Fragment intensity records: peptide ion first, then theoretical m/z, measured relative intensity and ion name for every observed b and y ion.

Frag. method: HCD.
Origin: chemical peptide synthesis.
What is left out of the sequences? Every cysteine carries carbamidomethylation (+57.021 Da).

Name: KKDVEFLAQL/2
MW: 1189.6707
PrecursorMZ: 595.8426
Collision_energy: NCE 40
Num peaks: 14
132.102 95 y1
257.197 57 b2
260.160 41 y2
331.198 8 y3
374.205 15 b6 2+
430.747 11 b7 2+
466.266 5 b8 2+
471.293 39 b4
600.335 60 b5
747.404 100 b6
819.461 11 y7
860.488 61 b7
931.525 51 b8
1059.583 8 b9

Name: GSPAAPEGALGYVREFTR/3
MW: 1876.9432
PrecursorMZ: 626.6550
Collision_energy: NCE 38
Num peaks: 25
145.061 1 b2
175.119 14 y1
242.114 3 b3
276.167 1 y2
313.151 6 b4
384.188 4 b5
404.227 1 y6 2+
423.235 5 y3
485.759 1 y7 2+
514.270 3 y8 2+
552.278 3 y4
570.812 3 y9 2+
606.330 2 y10 2+
634.841 31 y11 2+
699.362 16 y12 2+
708.379 1 y5
747.889 100 y13 2+
783.407 29 y14 2+
807.447 1 y6
818.926 21 y15 2+
867.452 6 y16 2+
970.510 1 y7
1027.532 1 y8
1140.616 1 y9
1268.675 1 y11

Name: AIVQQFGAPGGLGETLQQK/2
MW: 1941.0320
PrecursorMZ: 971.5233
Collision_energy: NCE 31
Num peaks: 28
147.113 3 y1
185.128 26 b2
275.171 6 y2
284.197 13 b3
403.230 7 y3
412.255 11 b4
516.314 8 y4
540.314 11 b5
564.306 9 y11 2+
617.362 13 y5
628.336 1 y13 2+
687.382 9 b6
701.870 1 y14 2+
744.404 4 b7
746.404 4 y6
803.426 14 y7
815.441 8 b8
829.928 1 y16 2+
916.510 4 y8
973.531 6 y9
1030.553 5 y10
1127.605 100 y11
1139.621 1 b12
1198.643 10 y12
1255.664 31 y13
1402.733 21 y14
1530.791 5 y15
1658.850 1 y16